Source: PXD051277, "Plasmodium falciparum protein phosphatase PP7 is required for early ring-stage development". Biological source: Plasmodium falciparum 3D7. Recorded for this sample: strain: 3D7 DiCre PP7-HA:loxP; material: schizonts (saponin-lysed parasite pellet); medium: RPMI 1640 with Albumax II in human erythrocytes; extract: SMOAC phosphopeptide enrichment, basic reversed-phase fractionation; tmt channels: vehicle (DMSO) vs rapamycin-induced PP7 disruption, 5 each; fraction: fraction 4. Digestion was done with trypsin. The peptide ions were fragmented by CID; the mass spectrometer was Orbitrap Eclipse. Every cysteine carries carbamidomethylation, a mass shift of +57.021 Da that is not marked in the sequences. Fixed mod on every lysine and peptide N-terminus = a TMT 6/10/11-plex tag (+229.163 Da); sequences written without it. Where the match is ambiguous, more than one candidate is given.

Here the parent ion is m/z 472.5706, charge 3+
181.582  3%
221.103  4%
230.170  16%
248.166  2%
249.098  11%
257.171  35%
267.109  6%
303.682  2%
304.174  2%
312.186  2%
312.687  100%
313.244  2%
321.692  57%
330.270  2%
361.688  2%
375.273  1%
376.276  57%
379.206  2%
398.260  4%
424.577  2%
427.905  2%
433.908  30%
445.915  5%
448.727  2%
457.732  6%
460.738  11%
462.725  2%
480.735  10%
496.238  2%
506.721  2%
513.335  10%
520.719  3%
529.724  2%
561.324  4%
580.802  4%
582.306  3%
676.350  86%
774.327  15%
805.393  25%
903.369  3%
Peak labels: y1+ +K (376.276) | y2+ +H (513.335) | y2++ (257.171) | y3++ +E (321.692) | y4++ +D (379.206) | y5++ +Y (460.738) | b2+ +VS(ph) (496.238) | b4+ +YD (774.327) | b5+ +E (903.369) | b6++ +H (520.719) | y3-H2O++ (312.687) | b2-H3PO4+ (398.260) | b3-H3PO4+ (561.324) | b4-H3PO4+ (676.350) | b5-H3PO4+ (805.393) | internal EH-H2O (249.098) | internal EH (267.109) | intact tag (230.170)
Top hit: VS(ph)YDEHK
Probability correct: 99%
Mods: phosphorylation on S2 | Elemental formula: C54[13C]8H97N12[15N]2O21P | Theoretical neutral mass: 1414.6899 Da | Intensity explained: 83% | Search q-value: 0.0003 | Protein: Chorein N-terminal domain-containing protein (PF3D7_0522400, C0H4F8) | Position in protein: 3135-3141 | Order not fixed by the main ion series: V1-S2